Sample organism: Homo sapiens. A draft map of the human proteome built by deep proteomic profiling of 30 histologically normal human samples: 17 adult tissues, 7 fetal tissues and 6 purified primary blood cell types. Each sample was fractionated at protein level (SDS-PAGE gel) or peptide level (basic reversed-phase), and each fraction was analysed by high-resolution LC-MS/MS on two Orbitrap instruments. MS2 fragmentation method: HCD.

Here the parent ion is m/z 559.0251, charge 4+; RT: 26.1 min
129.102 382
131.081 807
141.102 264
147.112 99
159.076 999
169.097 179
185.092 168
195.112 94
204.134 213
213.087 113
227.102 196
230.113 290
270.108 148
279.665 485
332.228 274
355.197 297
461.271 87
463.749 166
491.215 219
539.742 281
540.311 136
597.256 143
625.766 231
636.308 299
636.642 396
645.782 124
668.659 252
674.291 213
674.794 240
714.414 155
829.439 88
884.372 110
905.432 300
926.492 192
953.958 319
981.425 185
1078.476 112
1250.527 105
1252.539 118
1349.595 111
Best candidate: SAAPPPQRDEEEPDGVPEKGK (prob. 99%)
Molecular formula: C94H149N27O36
Intensity explained: 78%
Precursor neutral mass: 2232.071 Da
Residues the ladder does not order: S1-A2, P6-E12, G15-V16
Peaks accounted for:
- 129.102: y1-H2O
- 131.081: a2
- 141.102: int AP-CO
- 147.112: y1
- 159.076: b2
- 169.097: int AP
- 185.092: int PD-CO
- 195.112: int PP
- 204.134: y2
- 213.087: int PD
- 227.102: int EP
- 230.113: b3
- 270.108: int PDG
- 279.665: y5^2+
- 332.228: y3
- 355.197: int PEK
- 461.271: y4
- 463.749: y9^2+
- 540.311: y5-H2O
- 636.308: y17^3+
- 636.642: y17^3+ 13C
- 645.782: b12-NH3^2+
- 668.659: y18^3+
- 714.414: y7
- 829.439: y8
- 905.432: y16^2+
- 926.492: y9
- 953.958: y17^2+